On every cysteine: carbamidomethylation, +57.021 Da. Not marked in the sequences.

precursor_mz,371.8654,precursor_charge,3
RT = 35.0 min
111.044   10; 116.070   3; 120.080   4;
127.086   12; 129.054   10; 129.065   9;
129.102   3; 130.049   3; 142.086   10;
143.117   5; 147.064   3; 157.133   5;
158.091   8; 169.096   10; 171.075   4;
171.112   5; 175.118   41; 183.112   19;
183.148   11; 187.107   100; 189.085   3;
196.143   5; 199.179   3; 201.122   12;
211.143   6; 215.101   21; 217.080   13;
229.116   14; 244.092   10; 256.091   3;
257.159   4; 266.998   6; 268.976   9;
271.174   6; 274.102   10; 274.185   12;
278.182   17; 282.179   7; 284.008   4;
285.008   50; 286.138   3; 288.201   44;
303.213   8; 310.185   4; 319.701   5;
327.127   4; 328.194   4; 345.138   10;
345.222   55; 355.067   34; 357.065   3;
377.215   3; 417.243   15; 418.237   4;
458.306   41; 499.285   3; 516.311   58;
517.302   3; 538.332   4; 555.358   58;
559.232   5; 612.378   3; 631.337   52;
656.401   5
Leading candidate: DVAGDTPLAVR - firm, 99%
Modified residues: none | Elemental formula: C47H80N14O17 | Monoisotopic mass: 1112.5826 Da | Explained intensity: 52% | Cleavages seen: 8 of 10 | Neutral mass: 1112.574 Da
Labelled peaks: 129.065 [internal AG], 143.117 [internal VA-28], 158.091 [y1-17], 171.112 [internal VA], 175.118 [y1], 183.148 [internal PL-28], 187.107 [a2], 189.085 [internal DT-28], 211.143 [internal PL], 215.101 [b2], 217.080 [internal DT], 244.092 [internal AGD], 256.091 [internal GDT-18], 257.159 [y2-17], 274.102 [internal GDT], 274.185 [y2], 278.182 [y5^2], 282.179 [internal PLA], 286.138 [b3], 319.701 [y6-18^2], 328.194 [y3-17], 345.138 [internal AGDT], 345.222 [y3], 377.215 [y7-18^2], 458.306 [y4], 538.332 [y5-17], 555.358 [y5], 559.232 [b6], 656.401 [y6]

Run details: Sampled organism(s): Homo sapiens. The peptides result from digestion with trypsin. Ion dissociation was performed by HCD.